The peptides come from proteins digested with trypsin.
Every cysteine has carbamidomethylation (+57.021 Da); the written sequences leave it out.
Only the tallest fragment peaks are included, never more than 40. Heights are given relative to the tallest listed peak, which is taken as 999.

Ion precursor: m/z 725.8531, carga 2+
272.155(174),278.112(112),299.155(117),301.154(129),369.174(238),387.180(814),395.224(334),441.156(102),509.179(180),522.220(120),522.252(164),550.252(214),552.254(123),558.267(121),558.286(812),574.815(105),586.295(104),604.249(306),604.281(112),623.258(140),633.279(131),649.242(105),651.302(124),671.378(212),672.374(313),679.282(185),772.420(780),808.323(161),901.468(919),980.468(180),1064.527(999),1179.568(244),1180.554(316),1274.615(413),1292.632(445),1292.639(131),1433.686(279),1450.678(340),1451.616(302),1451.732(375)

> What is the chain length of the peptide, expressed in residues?
Residues: 12.

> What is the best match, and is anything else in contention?
  SALDYETLYTFK: secure

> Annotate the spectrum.
1064.527 = y8; 901.468 = y7; 387.180 = b4; 558.286 = y4; 772.420 = y6; 1274.615 = y10-H2O; 395.224 = y3; 1179.568 = y9; 369.174 = b4-H2O; 550.252 = b5; 671.378 = y5; 679.282 = b6; 272.155 = b3; 522.252 = a5; 1292.639 = y10

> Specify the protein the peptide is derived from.
Cadherin-related family member 2 (CDHR2, Q9BYE9, Homo sapiens), residues 83 to 94.

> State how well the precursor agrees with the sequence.
Against the calculated m/z of 725.8587, the error is -7.7 ppm.

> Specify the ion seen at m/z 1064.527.
m/z 1064.527 is labelled y8, which refers to the last 8 residues (YETLYTFK), charge 1+.

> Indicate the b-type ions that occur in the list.
b3, b4, b5 and b6.